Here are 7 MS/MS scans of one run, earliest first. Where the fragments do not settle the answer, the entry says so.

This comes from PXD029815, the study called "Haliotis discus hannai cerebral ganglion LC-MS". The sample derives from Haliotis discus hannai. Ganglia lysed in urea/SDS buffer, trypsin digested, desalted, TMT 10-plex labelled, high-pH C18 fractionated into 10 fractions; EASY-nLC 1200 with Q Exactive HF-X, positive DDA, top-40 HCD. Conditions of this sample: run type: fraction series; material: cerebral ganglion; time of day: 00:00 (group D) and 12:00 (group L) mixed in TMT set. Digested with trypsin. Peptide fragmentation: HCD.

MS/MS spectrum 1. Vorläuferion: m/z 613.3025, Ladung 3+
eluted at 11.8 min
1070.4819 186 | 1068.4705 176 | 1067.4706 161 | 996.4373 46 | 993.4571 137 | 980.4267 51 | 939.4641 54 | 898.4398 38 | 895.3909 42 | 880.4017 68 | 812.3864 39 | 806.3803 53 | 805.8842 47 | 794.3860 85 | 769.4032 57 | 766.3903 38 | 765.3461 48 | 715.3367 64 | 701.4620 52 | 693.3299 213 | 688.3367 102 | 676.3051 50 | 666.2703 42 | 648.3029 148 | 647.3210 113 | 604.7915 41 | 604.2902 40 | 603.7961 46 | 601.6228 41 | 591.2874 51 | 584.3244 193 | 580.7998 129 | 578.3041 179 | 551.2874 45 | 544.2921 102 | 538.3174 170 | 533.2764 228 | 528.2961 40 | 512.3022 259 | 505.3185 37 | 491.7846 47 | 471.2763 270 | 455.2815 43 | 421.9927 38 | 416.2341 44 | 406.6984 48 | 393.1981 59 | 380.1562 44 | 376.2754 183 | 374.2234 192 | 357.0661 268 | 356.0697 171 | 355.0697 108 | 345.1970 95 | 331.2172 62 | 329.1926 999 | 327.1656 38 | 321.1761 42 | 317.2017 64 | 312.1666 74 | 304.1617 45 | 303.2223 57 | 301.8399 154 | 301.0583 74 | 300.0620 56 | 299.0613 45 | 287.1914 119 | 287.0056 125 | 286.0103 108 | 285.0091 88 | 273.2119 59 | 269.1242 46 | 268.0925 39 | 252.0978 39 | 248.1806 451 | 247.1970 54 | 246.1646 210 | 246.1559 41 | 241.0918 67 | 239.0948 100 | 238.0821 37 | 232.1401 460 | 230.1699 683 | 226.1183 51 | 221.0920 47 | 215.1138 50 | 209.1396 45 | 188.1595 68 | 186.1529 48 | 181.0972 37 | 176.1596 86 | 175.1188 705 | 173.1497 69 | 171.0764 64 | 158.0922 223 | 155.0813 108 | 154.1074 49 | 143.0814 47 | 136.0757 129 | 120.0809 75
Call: [TMT6plex]-GEAGPAGEPGPPGSSGQR selected as M+1
ID confidence: 75%
Competing matches: another sequence or form - 25%
Annotated peaks:
* 158.0922 = y1-NH3
* 175.1188 = y1
* 215.1138 = y4-H2O(2+)
* 230.1699 = intact tag
* 287.1914 = b1
* 393.1981 = y8(2+)
* 416.2341 = b2
* 544.2921 = b4
* 591.2874 = y6
* 688.3367 = y7
* 769.4032 = b7
* 898.4398 = b8
* 939.4641 = y10

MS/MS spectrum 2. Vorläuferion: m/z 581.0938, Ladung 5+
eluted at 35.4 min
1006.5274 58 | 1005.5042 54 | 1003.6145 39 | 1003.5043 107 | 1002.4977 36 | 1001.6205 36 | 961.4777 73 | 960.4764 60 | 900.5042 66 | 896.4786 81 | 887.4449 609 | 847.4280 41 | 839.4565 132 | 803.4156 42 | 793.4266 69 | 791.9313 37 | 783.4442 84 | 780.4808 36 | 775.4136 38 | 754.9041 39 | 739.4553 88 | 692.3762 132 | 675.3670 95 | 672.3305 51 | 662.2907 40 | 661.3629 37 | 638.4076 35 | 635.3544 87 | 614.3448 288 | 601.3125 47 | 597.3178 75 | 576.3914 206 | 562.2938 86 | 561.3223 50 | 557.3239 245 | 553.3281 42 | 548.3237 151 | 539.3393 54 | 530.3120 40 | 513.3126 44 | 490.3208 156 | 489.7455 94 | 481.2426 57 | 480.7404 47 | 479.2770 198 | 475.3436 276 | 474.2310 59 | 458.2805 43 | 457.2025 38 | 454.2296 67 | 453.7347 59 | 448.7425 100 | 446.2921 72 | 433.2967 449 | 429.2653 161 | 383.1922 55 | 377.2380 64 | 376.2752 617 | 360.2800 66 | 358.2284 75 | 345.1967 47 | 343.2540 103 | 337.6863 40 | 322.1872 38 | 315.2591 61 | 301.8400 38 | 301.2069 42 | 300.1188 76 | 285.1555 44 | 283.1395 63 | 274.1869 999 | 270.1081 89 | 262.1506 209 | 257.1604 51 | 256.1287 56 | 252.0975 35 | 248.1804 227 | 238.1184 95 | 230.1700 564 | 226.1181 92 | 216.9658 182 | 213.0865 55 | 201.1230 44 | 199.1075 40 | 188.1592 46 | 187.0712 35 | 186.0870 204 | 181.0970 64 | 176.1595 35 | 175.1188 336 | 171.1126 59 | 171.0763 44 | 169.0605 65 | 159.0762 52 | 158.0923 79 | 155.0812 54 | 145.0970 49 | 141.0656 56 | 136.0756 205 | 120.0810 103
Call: [TMT6plex]-AGAQGPQGPTGLSGPTGEMGQTGSDGK[TMT6plex]
ID confidence: 99%
Competing matches: none
Modifications: a TMT 6/10/11-plex tag on the N-terminus and a TMT 6/10/11-plex tag on K27
Mass error: -0.5 ppm
Annotated peaks:
* 230.1700 = intact tag
* 238.1184 = internal GPT-H2O
* 256.1287 = internal GPT
* 283.1395 = internal QGP
* 301.2069 = b1
* 337.6863 = y5-H2O(2+)
* 358.2284 = b2
* 376.2752 = y1
* 429.2653 = b3
* 433.2967 = y2
* 481.2426 = y8-NH3(2+)
* 530.3120 = y3-H2O
* 548.3237 = y3
* 557.3239 = b4
* 597.3178 = b5-NH3
* 614.3448 = b5
* 635.3544 = y4
* 692.3762 = y5
* 775.4136 = y6-H2O
* 793.4266 = y6
* 839.4565 = b7
* 896.4786 = b8
* 961.4777 = y8-NH3

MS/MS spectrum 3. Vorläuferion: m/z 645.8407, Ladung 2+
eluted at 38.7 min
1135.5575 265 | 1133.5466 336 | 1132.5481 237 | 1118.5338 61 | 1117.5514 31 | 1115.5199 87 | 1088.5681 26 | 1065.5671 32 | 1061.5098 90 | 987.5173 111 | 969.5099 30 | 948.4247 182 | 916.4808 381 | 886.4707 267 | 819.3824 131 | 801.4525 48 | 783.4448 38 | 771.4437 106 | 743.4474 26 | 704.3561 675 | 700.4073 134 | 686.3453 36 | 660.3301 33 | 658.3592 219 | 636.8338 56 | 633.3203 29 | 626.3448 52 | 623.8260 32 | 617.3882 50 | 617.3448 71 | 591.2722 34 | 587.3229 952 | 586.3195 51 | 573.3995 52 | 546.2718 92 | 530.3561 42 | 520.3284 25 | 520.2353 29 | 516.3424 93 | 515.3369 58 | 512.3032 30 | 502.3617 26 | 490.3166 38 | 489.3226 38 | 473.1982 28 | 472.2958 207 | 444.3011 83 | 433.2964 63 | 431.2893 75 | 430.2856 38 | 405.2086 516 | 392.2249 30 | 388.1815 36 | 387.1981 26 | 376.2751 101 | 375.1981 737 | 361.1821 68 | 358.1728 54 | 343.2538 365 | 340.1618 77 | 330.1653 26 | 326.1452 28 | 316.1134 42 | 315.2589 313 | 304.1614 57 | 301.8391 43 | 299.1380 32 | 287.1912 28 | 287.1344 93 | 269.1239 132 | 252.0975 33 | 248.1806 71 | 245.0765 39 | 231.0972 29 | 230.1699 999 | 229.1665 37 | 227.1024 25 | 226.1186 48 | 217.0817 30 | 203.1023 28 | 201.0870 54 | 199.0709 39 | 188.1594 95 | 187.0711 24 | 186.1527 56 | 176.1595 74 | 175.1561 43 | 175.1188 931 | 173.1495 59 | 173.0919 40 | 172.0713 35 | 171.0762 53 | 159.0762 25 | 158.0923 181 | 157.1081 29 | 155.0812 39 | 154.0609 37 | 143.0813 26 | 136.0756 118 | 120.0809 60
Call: [TMT6plex]-LEDALDTER
ID confidence: 99%
Competing matches: none
Modifications: a TMT 6/10/11-plex tag on the N-terminus
Mass error: +0.2 ppm
Annotated peaks:
* 157.1081 = y1-H2O
* 158.0923 = y1-NH3
* 159.0762 = internal DA-CO
* 175.1188 = y1
* 187.0711 = internal DA
* 199.0709 = internal DT-H2O
* 203.1023 = internal TE-CO
* 217.0817 = internal DT
* 230.1699 = intact tag
* 231.0972 = internal TE
* 245.0765 = internal ED
* 287.1344 = y2-NH3
* 304.1614 = y2
* 315.2589 = a1
* 316.1134 = internal EDA
* 330.1653 = internal LDT
* 343.2538 = b1
* 387.1981 = y3-H2O
* 388.1815 = y3-NH3
* 405.2086 = y3
* 444.3011 = a2
* 472.2958 = b2
* 520.2353 = y4
* 587.3229 = b3
* 633.3203 = y5
* 636.8338 = precursor-H2O(2+)
* 658.3592 = b4
* 686.3453 = y6-H2O
* 704.3561 = y6
* 743.4474 = a5
* 771.4437 = b5
* 819.3824 = y7
* 886.4707 = b6
* 948.4247 = y8
* 969.5099 = b7-H2O
* 987.5173 = b7

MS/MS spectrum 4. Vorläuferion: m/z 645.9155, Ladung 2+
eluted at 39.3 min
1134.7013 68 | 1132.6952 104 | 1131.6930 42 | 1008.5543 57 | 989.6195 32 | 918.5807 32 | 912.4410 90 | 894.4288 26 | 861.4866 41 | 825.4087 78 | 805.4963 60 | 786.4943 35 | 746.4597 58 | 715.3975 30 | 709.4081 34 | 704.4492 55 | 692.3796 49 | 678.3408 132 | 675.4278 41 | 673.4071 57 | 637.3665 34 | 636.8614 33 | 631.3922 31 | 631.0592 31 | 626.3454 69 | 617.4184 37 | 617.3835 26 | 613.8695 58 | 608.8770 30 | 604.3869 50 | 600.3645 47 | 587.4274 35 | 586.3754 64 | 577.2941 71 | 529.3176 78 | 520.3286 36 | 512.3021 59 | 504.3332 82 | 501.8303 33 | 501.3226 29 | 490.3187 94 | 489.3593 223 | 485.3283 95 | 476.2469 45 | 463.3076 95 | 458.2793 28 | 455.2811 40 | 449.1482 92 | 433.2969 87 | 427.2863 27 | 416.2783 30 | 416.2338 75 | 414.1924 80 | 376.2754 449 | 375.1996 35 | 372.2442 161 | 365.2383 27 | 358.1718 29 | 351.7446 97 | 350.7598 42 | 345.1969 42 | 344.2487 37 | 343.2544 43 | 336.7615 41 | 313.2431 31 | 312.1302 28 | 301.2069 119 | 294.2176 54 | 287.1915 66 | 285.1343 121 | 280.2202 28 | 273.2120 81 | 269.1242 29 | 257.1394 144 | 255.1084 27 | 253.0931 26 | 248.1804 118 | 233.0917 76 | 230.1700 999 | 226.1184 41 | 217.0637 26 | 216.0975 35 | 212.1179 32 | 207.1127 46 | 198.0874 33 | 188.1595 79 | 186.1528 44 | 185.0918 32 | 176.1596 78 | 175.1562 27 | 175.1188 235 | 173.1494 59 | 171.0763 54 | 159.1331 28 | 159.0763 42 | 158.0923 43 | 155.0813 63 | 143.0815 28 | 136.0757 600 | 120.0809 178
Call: [TMT6plex]-AALTSLQK[TMT6plex] selected as M+1
ID confidence: 99%
Competing matches: none
Modifications: a TMT 6/10/11-plex tag on the N-terminus and a TMT 6/10/11-plex tag on K8
Annotated peaks:
* 230.1700 = intact tag
* 273.2120 = a1
* 301.2069 = b1
* 344.2487 = a2
* 372.2442 = b2
* 376.2754 = y1
* 485.3283 = b3
* 504.3332 = y2
* 586.3754 = b4
* 617.4184 = y3
* 673.4071 = b5
* 704.4492 = y4
* 786.4943 = b6
* 805.4963 = y5
* 918.5807 = y6
* 989.6195 = y7

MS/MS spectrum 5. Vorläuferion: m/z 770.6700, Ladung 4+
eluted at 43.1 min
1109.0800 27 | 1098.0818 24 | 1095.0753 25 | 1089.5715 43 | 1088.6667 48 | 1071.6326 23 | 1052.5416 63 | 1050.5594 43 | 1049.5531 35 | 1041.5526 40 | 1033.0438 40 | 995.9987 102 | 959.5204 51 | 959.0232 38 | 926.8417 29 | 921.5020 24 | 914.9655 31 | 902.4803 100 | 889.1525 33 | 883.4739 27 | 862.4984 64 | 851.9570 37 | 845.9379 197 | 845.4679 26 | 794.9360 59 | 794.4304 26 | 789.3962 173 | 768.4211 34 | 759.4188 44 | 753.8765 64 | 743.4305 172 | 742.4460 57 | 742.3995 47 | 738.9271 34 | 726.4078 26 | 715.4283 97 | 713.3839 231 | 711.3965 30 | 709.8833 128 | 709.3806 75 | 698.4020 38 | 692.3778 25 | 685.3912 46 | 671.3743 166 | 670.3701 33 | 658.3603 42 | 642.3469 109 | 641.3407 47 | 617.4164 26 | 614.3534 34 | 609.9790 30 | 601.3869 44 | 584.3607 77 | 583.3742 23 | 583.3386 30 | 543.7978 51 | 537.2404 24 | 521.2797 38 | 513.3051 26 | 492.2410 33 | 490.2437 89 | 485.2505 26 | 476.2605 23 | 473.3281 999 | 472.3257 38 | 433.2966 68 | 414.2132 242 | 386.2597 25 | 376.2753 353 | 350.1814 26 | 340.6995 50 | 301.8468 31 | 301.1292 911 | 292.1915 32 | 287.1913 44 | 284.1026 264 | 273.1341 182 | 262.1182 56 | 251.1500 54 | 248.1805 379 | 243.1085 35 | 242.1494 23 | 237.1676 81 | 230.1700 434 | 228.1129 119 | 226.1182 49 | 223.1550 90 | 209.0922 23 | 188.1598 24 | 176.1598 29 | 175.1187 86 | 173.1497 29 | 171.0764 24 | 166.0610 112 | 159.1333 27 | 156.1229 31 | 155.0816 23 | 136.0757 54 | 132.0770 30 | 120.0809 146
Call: [TMT6plex]-YHIAGVGHDTVREPNDLLFNQPK[TMT6plex] selected as M+1
ID confidence: 90%
Competing matches: none
Modifications: a TMT 6/10/11-plex tag on the N-terminus and a TMT 6/10/11-plex tag on K23
Annotated peaks:
* 120.0809 = immonium F
* 136.0757 = immonium Y
* 230.1700 = intact tag
* 237.1676 = y2(2+)
* 242.1494 = internal IAG
* 376.2753 = y1
* 473.3281 = y2
* 583.3742 = y3-H2O
* 584.3607 = y3-NH3
* 601.3869 = y3
* 698.4020 = y4-NH3
* 715.4283 = y4
* 759.4188 = b12-H2O(2+)
* 768.4211 = b12(2+)
* 845.4679 = y5-NH3
* 862.4984 = y5
* 995.9987 = b16(2+)
* 1052.5416 = b17(2+)
* 1071.6326 = y7-NH3
* 1088.6667 = y7
* 1109.0800 = b18(2+)

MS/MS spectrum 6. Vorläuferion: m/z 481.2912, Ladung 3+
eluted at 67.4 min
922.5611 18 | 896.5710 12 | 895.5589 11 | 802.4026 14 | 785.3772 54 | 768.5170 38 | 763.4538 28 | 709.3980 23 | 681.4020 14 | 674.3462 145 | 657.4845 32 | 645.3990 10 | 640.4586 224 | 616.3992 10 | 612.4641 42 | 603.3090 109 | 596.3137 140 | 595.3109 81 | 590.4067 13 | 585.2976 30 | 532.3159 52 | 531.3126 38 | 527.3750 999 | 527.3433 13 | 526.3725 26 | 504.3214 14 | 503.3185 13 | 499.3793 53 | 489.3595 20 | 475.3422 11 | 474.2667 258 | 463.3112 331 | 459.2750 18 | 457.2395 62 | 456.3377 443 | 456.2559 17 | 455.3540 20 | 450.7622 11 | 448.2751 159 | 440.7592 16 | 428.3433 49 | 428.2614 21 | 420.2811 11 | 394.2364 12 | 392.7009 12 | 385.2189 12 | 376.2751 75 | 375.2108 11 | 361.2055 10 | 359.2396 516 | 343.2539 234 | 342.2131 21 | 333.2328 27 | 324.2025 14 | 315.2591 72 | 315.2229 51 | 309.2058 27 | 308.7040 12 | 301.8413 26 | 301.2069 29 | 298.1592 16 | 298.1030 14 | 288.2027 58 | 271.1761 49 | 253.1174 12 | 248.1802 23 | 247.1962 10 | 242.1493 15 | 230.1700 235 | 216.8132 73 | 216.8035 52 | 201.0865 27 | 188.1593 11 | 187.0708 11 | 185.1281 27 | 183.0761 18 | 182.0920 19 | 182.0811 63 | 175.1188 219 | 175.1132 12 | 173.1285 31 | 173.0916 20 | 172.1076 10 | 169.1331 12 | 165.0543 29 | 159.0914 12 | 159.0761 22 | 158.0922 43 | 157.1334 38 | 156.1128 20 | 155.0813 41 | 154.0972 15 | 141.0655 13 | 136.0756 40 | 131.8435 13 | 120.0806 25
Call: [TMT6plex]-LLALQAEN[Deamidated]ALR
ID confidence: 99%
Competing matches: none
Modifications: a TMT 6/10/11-plex tag on the N-terminus and deamidation on N8
Mass error: +1.0 ppm
Annotated peaks:
* 157.1334 = internal LA-CO
* 158.0922 = y1-NH3
* 159.0761 = internal N[Deamidated]A-CO
* 173.0916 = internal AE-CO
* 175.1188 = y1
* 183.0761 = internal AE-H2O
* 185.1281 = internal LA
* 187.0708 = internal N[Deamidated]A
* 201.0865 = internal AE
* 230.1700 = intact tag
* 242.1493 = internal LQ
* 271.1761 = y2-NH3
* 288.2027 = y2
* 315.2591 = a1
* 342.2131 = y3-NH3
* 343.2539 = b1
* 359.2396 = y3
* 392.7009 = y7-H2O(2+)
* 428.3433 = a2
* 456.2559 = y4-H2O
* 456.3377 = b2
* 457.2395 = y4-NH3
* 474.2667 = y4
* 499.3793 = a3
* 527.3750 = b3
* 585.2976 = y5-H2O
* 603.3090 = y5
* 612.4641 = a4
* 640.4586 = b4
* 674.3462 = y6
* 768.5170 = b5
* 785.3772 = y7-NH3
* 802.4026 = y7

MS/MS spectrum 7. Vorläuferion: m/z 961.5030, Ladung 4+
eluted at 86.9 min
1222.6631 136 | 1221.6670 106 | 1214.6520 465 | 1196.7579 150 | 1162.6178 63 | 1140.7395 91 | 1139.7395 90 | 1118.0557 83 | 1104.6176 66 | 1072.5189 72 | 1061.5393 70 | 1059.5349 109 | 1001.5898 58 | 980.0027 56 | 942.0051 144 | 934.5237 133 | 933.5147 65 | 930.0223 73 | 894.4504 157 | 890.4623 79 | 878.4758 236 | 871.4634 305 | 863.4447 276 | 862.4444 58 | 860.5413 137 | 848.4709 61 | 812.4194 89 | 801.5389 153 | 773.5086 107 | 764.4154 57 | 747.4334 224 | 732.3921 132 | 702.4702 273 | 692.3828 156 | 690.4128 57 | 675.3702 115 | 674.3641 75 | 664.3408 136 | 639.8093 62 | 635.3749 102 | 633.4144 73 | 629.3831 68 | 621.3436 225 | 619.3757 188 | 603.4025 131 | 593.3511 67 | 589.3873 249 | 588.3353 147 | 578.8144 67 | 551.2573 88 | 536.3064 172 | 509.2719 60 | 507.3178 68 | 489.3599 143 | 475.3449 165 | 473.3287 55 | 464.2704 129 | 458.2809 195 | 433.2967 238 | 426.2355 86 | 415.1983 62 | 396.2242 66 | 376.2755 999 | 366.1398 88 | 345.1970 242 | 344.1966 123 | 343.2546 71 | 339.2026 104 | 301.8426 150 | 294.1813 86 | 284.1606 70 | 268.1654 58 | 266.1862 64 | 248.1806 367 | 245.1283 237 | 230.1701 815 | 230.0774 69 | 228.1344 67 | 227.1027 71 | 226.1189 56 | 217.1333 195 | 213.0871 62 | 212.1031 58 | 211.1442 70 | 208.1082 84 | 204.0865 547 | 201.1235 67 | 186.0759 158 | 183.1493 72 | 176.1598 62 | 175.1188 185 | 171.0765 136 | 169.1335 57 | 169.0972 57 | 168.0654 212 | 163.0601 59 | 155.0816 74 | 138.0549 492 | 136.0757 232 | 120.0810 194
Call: [TMT6plex]-RHAVPNTLFDYEDLGYNYDNLEISGLNLK[TMT6plex] selected as M+1
ID confidence: 85%
Competing matches: another sequence or form - 15%
Modifications: a TMT 6/10/11-plex tag on the N-terminus and a TMT 6/10/11-plex tag on K29
Annotated peaks:
* 120.0810 = immonium F
* 136.0757 = immonium Y
* 230.1701 = intact tag
* 376.2755 = y1
* 489.3599 = y2
* 603.4025 = y3
* 773.5086 = y5
* 860.5413 = y6
* 894.4504 = b13(2+)
* 1118.0557 = b17(2+)